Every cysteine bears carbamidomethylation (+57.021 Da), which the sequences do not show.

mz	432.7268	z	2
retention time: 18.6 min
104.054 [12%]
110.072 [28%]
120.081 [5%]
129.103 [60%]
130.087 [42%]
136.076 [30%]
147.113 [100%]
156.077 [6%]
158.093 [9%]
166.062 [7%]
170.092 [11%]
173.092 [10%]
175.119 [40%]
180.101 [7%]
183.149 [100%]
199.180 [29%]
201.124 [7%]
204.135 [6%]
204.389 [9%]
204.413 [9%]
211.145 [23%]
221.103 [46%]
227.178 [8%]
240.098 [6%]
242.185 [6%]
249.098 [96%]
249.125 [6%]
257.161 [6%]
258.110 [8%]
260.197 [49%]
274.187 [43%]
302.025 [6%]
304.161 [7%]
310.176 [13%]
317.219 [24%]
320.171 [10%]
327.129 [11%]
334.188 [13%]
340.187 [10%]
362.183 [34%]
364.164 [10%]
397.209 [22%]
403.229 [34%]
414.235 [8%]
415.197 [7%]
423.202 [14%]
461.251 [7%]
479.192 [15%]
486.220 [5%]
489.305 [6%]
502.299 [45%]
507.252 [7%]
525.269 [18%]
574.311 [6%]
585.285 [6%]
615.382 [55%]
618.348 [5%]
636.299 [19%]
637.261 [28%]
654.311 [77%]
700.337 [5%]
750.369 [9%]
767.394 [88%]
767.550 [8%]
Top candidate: PLEQSYK [99%]
PTMs: none
Precursor mass error: +0.2 ppm
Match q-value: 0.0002
Taxon: Homo sapiens
Order taken from the database: none
Fragment ions:
- y1, 147.113
- y2, 310.176
- y3, 397.209
- y4, 525.269
- y5, 654.311
- y6, 767.394
- b2, 211.145
- b3, 340.187
- y1-18, 129.103
- y1-17, 130.087
- y4-18, 507.252
- y5-18, 636.299
- y6-17, 750.369
- b6-18, 700.337
- a2, 183.149
- immonium Y, 136.076

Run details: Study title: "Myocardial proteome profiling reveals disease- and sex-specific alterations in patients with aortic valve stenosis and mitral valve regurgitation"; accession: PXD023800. The sample material stems from Homo sapiens. Left ventricular myocardial biopsies from patients with aortic valve stenosis, mitral valve regurgitation and healthy donor hearts were profiled by label-free proteomics to find disease- and sex-specific protein changes. Individual samples were measured on an Orbitrap Fusion, and a pooled reference peptide mix from all groups was measured on a Q Exactive HF-X. Recorded for this sample: run type: pooled QC; method: Q Exactive HF-X, label-free data-dependent acquisition, unfractionated. The protease here was trypsin. Fragmented by HCD.